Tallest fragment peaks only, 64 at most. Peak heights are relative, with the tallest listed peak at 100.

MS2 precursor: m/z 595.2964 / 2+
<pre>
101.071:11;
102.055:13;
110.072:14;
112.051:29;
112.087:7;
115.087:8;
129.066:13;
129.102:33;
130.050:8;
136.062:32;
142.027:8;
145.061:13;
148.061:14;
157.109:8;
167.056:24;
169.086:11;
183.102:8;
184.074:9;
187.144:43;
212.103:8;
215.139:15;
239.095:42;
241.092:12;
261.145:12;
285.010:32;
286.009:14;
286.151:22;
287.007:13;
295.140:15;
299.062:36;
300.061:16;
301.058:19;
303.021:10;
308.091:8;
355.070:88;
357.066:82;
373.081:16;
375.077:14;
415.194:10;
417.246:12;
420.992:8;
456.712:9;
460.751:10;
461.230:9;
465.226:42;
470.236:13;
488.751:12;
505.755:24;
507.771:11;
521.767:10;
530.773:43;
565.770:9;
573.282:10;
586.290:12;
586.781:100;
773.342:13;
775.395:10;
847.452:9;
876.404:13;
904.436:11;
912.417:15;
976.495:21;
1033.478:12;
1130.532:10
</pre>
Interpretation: REEQTERLE (high, 99%)
Modifications: none
Molecular formula: C47H80N16O20
Calculated mass: 1188.5735 Da
Mass error: +4.0 ppm
Explained intensity: 28%
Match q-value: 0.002
Measured neutral mass: 1188.578 Da
Fragment annotation:
precursor-NH3++ 586.781
b7++ 465.226
b2 286.151
b7-NH3 912.417
y1 148.061
E immonium 102.055
b6 773.342
y3 417.246
y8 1033.478
y2 261.145
precursor-H2O++ 586.290
Q immonium 101.071
y7 904.436
b8++ 521.767
y6 775.395
b3 415.194
b7-NH3++ 456.712
y1-H2O 130.050
R-NH3 immonium 112.087

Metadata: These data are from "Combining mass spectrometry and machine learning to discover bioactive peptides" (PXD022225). The analysed material came from Mus musculus. The peptides were not produced by a protease digestion step. Method used for fragmentation: HCD.